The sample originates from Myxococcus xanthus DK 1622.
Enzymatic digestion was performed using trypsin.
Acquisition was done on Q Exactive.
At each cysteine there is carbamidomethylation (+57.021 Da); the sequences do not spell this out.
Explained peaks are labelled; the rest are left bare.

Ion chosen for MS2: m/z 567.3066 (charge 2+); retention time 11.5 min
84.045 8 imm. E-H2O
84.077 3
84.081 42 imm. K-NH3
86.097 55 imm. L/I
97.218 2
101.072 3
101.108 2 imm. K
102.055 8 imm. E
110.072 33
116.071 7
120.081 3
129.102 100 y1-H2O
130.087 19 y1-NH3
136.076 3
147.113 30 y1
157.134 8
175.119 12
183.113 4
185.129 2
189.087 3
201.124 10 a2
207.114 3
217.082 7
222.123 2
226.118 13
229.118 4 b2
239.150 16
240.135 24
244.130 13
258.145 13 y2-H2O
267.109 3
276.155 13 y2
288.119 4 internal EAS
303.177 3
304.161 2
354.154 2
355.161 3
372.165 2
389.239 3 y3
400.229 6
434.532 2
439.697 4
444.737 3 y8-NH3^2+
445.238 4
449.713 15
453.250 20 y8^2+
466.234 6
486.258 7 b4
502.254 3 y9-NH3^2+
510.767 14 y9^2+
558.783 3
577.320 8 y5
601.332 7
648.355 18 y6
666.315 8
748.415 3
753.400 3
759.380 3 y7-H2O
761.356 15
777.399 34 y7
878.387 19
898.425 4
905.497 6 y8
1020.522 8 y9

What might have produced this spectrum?
LDKEASTLEK - 99%

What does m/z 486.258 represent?
m/z 486.258 corresponds to b4, i.e. the first 4 residues (LDKE), charge 1+.

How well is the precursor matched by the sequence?
That is an error of +1.0 ppm, since the calculated m/z is 567.3061.